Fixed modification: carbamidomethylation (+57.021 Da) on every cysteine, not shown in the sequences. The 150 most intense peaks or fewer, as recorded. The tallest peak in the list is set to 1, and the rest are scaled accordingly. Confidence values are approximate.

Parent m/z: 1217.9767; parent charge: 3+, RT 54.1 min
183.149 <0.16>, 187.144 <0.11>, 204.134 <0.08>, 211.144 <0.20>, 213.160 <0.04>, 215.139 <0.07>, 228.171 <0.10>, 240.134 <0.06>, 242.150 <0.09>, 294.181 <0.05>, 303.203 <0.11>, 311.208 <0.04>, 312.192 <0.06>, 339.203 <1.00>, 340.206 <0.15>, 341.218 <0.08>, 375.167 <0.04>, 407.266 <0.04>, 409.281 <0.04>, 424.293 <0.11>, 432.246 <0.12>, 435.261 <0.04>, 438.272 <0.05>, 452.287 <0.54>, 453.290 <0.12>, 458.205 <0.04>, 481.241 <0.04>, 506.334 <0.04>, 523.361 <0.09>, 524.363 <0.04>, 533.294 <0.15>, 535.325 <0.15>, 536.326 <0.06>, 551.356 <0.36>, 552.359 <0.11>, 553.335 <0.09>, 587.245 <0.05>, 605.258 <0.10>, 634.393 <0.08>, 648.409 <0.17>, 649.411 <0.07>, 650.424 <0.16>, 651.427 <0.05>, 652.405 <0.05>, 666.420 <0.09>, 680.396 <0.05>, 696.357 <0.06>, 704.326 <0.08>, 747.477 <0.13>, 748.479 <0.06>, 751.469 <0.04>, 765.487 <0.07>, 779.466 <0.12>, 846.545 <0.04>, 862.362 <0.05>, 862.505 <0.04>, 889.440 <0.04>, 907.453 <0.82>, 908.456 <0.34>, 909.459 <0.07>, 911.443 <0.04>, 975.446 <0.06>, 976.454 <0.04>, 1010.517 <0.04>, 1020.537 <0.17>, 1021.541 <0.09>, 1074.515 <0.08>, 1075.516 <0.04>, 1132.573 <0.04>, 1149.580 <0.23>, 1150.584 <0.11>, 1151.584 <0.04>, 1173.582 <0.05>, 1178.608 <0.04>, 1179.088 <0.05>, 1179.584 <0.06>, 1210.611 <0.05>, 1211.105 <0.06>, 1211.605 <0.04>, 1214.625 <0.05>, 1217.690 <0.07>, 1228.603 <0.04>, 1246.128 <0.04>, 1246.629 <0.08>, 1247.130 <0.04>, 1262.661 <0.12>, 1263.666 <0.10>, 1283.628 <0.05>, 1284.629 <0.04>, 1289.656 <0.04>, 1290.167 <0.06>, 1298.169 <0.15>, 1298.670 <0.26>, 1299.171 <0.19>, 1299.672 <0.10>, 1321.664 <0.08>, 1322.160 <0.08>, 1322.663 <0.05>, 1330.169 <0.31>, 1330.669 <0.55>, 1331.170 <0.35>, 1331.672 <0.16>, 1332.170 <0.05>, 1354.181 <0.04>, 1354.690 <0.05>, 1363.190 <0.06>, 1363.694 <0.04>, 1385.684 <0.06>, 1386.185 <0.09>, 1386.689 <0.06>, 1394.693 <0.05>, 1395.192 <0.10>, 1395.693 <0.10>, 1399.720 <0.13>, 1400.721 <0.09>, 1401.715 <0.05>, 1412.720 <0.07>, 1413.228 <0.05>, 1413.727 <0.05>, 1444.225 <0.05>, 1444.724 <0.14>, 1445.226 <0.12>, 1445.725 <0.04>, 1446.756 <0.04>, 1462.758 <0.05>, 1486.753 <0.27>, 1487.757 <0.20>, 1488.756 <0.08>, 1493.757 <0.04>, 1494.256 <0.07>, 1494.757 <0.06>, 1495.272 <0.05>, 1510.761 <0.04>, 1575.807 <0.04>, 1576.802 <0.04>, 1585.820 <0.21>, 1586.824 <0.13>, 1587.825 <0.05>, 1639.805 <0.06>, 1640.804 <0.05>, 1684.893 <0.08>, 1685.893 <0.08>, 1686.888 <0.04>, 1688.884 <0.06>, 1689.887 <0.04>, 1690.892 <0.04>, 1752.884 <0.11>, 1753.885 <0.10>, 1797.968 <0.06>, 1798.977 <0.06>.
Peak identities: 183.149: internal-LP-CO, 187.144: a2, 204.134: y2, 211.144: internal-LP, 213.160: internal-LV, 215.139: b2, 240.134: internal-PAA, 242.150: internal-LQ, 294.181: b3-H2O, 303.203: y3, 312.192: b3, 339.203: internal-PLQ, 340.206: internal-PLQ iso1, 341.218: internal-QLV, 375.167: internal-PNY, 407.266: b4-H2O, 432.246: y4, 452.287: internal-LPLQ, 453.290: internal-LPLQ iso1, 533.294: y5, 535.325: b5-H2O, 536.326: b5-H2O iso1, 551.356: internal-PLQLV, 552.359: internal-PLQLV iso1, 553.335: b5, 605.258: internal-PNYTE, 648.409: b6-H2O, 649.411: b6-H2O iso1, 650.424: internal-PLQLVV, 651.427: internal-PLQLVV iso1, 666.420: b6, 696.357: y6, 704.326: internal-PNYTEV, 747.477: b7-H2O, 748.479: b7-H2O iso1, 765.487: b7, 846.545: b8-H2O, 889.440: y8-H2O, 907.453: y8, 908.456: y8 iso1, 909.459: y8 iso2, 1020.537: y9, 1021.541: y9 iso1, 1149.580: y10, 1150.584: y10 iso1, 1151.584: y10 iso2, 1173.582: y21-NH3++, 1178.608: y22-CH4SO++, 1210.611: y22++, 1211.105: y22++ iso1, 1211.605: y22++ iso2, 1246.128: y23++, 1246.629: y23++ iso1, 1247.130: y23++ iso2, 1262.661: y11, 1263.666: y11 iso1, 1298.169: y25-CH4SO++, 1298.670: y25-CH4SO++ iso1, 1299.171: y25-CH4SO++ iso2, 1299.672: y25-CH4SO++ iso3, 1321.664: y25-NH3++, 1322.160: y25-NH3++ iso1, 1322.663: y25-NH3++ iso2, 1330.169: y25++, 1330.669: y25++ iso1, 1331.170: y25++ iso2, 1331.672: y25++ iso3, 1385.684: y26-H2O++, 1386.185: y26-H2O++ iso1, 1386.689: y26-H2O++ iso2, 1394.693: y26++, 1395.192: y26++ iso1, 1395.693: y26++ iso2, 1399.720: y12, 1400.721: y12 iso1, 1401.715: y12 iso2, 1444.225: y27++, 1444.724: y27++ iso1, 1445.226: y27++ iso2, 1445.725: y27++ iso3, 1486.753: y13, 1487.757: y13 iso1, 1488.756: y13 iso2, 1493.757: y28++, 1494.256: y28++ iso1, 1494.757: y28++ iso2, 1585.820: y14, 1586.824: y14 iso1, 1587.825: y14 iso2, 1684.893: y15, 1685.893: y15 iso1, 1686.888: y15 iso2, 1797.968: y16, 1798.977: y16 iso1
Candidate peptides:
* TLPLQLVVEPAAGTTM[+15.9949]SELVVSHIELPNYTEVGK, high
Calculated monoisotopic mass: 3650.9117 Da; Precursor mass error: -0.9 ppm; Explained intensity: 81%; Cleavages seen: 23 of 33; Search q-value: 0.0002; Observed mass: 3650.908 Da; Termini: one end was not made by the enzyme; Order taken from the database: T1-L2, L4-Q5, P10-A11, G13-E18, P27-N28, G33-K34

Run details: The biological material was derived from Prevotella intermedia ATCC 25611 = DSM 20706. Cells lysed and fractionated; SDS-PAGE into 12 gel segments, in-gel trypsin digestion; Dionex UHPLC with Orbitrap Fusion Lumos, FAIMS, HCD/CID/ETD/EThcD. The sample: strain: ATCC 25611. The peptides come from proteins digested with trypsin. MS used: Orbitrap Fusion Lumos.